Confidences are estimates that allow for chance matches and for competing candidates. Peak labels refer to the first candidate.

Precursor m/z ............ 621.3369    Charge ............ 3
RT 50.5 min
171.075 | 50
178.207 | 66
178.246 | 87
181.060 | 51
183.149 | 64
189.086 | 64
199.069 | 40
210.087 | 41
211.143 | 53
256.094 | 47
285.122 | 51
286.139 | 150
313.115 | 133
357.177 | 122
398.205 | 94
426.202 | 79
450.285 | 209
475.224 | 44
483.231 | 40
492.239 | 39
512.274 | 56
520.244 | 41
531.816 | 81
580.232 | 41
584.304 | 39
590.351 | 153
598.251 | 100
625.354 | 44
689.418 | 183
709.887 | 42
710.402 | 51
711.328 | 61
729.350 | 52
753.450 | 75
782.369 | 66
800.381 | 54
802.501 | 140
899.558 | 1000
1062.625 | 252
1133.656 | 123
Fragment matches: 590.351 = y5, 689.418 = y6 +V, 802.501 = y7 +L, 899.558 = y8 +P, 450.285 = y8 2+, 1062.625 = y9 +Y, 531.816 = y9 2+, 1133.656 = y10 +A, 709.887 = y13 2+ +GDL, 729.350 = b8, 800.381 = b9 +A, 199.069 = b2-H2O, 256.094 = b3-H2O, 313.115 = b4-H2O, 426.202 = b5-H2O, 598.251 = b7-H2O, 711.328 = b8-H2O, 782.369 = b9-H2O, 189.086 = a2, 183.149 = int(PL-CO), 211.143 = int(PL), 286.139 = int(LGD), 357.177 = int(GDLA), 512.274 = int(PLVSD), 625.354 = int(PLVSDL)
Proposed peptide: ESGGLGDLAYPLVSDLKK (high)
Modifications: none
Formula: C83H136N20O28
Mass error: +3.0 ppm
Intensity explained: 81%
Backbone bonds with an ion: 7 of 17
Protein: Putative peroxiredoxin ycf42 (ORF199, M9PQP2)

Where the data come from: Taxonomy: Pyropia haitanensis. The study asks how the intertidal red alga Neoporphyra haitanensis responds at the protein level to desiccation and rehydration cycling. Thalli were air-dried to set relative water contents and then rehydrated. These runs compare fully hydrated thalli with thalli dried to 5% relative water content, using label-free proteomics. The sample: material: thalli; treatment: hydrated (control). The digest was prepared with trypsin. The mass spectrometer used was Orbitrap Fusion Lumos, with HCD as the fragmentation method.